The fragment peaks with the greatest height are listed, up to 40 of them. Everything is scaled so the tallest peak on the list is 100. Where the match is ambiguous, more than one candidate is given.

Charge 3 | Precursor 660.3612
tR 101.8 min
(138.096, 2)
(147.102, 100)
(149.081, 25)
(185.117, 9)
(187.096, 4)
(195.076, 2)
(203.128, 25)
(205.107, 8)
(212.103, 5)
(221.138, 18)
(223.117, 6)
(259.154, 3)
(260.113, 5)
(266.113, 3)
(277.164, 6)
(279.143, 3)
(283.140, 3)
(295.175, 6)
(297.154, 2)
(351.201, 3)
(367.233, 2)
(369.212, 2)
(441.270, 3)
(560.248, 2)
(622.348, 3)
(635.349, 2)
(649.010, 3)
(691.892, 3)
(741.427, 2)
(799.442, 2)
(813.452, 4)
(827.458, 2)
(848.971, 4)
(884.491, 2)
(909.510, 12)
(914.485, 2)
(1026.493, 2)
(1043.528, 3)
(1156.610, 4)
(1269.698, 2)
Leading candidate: NPAAGSVILLENLRFHVE
Certainty: 99%
Mods: none; Precursor error: -0.9 ppm; Share of listed intensity explained: 16%; Source protein: Phosphoglycerate kinase 1 (PGK1, P00558); Protein positions: 110-127; Organism: Homo sapiens; Observed mass: 1978.062 Da; Residues the ladder does not order: G5-S6, N12-E18
Peak identities: 914.49 is y7, 1043.53 is y8, 1156.61 is y9, 1269.70 is y10, 635.35 is y10^2, 691.89 is y11^2, 741.43 is y12^2, 813.45 is y14^2, 848.97 is y15^2, 884.49 is y16^2, 622.35 is y17^3, 212.10 is b2, 283.14 is b3, 1026.49 is y8-17, 195.08 is b2-17, 266.11 is b3-17

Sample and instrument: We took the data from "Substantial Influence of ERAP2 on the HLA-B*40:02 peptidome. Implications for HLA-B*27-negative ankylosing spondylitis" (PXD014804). Sample origin: Homo sapiens. Sample details: strain: HMy2.C1R transfected with HLA-B*40:02; material: B lymphoblastoid cells; extract: HLA class I-bound peptides (W6/32 immunoaffinity, acid elution). Take into account that no protease digestion was applied to these peptides. Instrument used: Q Exactive. Fragmentation used: HCD.